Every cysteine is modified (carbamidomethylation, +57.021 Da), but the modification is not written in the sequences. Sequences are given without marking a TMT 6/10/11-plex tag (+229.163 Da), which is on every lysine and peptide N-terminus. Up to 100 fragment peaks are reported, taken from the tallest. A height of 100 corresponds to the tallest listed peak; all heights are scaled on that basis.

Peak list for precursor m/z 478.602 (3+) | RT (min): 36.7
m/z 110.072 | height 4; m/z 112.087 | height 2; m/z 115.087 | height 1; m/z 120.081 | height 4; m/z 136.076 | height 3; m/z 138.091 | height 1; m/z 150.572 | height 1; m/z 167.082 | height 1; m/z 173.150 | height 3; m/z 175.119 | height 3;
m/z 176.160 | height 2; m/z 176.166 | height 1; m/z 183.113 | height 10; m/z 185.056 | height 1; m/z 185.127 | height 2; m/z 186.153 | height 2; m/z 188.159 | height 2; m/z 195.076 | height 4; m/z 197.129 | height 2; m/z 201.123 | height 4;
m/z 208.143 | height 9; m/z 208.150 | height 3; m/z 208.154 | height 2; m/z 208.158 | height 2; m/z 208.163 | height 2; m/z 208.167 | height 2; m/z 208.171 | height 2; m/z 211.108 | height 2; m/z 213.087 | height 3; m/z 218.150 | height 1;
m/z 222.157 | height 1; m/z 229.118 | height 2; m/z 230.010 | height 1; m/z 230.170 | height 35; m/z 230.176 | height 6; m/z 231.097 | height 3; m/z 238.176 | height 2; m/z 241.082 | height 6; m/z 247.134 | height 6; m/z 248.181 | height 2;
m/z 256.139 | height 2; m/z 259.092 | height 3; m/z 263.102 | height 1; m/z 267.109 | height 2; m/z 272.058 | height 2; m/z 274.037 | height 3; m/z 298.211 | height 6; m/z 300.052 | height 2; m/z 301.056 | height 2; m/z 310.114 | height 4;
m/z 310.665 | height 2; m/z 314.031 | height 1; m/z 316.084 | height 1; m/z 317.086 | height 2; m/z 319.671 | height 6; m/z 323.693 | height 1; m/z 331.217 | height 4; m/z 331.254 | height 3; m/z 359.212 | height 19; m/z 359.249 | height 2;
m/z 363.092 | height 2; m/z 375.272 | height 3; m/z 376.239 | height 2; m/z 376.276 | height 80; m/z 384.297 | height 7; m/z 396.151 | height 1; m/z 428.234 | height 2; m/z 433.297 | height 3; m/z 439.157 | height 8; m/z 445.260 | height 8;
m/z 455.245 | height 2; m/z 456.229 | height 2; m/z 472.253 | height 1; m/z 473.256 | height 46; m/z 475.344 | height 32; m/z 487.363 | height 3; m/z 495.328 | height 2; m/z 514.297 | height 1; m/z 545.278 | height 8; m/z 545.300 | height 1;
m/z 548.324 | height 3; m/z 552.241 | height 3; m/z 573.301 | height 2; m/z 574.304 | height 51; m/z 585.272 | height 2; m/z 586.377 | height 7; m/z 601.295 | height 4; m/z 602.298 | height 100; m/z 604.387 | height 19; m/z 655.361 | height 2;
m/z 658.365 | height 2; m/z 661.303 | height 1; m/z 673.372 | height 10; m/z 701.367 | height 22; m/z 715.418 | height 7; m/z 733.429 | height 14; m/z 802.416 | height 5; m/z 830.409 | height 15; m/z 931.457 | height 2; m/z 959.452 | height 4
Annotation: 376.276 y1 +K; 475.344 y2 +V; 238.176 y2^2; 604.387 y3 +E; 733.429 y4 +E; 359.212 b1 +E; 473.256 b2 +N; 602.298 b3 +E; 701.367 b4 +V; 830.409 b5 +E; 959.452 b6 +E; 359.249 y1-17; 586.377 y3-18; 715.418 y4-18; 455.245 b2-18; 456.229 b2-17; 585.272 b3-17; 331.217 a1; 445.260 a2; 574.304 a3; 673.372 a4; 802.416 a5; 931.457 a6; 201.123 int EV-28; 211.108 int EV-18; 229.118 int EV; 231.097 int EE-28; 241.082 int EE-18; 259.092 int EE; 230.170 whole tag
Likeliest peptide: ENEVEEVK
Reliability: confident
Alternatives: none close
Calculated monoisotopic mass: 1432.7815 Da
Matched intensity: 72%
Bond coverage: 7 of 7
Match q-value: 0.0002
Protein: SERPINE1 mRNA-binding protein 1 (SERBP1, Q8NC51)
Protein's organism: Homo sapiens

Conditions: The biological material was derived from Homo sapiens. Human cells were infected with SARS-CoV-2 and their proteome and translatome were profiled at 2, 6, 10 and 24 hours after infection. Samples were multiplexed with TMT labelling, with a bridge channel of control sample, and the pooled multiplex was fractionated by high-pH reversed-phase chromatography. Recorded for this sample: run type: fraction series; material: cells; fraction: 1. Digest: trypsin. Instrument: Q Exactive HF (fragmentation by HCD).